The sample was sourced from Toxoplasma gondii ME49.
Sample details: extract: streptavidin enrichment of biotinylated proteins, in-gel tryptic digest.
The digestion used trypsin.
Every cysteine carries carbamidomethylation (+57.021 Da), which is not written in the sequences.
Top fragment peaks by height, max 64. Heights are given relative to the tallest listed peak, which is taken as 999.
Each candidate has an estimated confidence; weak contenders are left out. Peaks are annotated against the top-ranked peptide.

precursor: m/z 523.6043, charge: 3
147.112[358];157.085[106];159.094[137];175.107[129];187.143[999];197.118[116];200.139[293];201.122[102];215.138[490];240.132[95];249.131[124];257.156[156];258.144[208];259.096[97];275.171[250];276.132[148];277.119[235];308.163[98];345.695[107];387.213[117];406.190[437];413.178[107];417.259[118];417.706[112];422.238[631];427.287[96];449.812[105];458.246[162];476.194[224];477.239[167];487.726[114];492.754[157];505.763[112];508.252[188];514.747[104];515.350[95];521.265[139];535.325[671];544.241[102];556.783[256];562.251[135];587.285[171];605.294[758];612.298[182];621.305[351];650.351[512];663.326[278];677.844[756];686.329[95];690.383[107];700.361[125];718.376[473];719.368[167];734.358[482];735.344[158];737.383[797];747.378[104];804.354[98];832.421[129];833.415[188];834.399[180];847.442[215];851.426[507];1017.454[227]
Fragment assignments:
147.11: y1 +K
275.17: y2 +Q
422.24: y3 +F
535.33: y4 +L
650.35: y5 +D
737.38: y6 +S
851.43: y7 +N
200.14: b2 +AK
605.29: b5 +FEE
718.38: b6 +L
832.42: b7 +N
258.14: y2-NH3
719.37: y6-H2O
833.42: y7-H2O
834.40: y7-NH3
417.71: y7-NH3(2+)
587.29: b5-H2O
700.36: b6-H2O
1017.45: b9-NH3
690.38: a6
276.13: int. FQ
277.12: int. FE
ID: AKFEELNSDLFQK, confident, 99%
Precursor mass error: +1.8 ppm
Share of listed intensity explained: 46%
Bond coverage: 9 of 12
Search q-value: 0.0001
Measured neutral mass: 1567.791 Da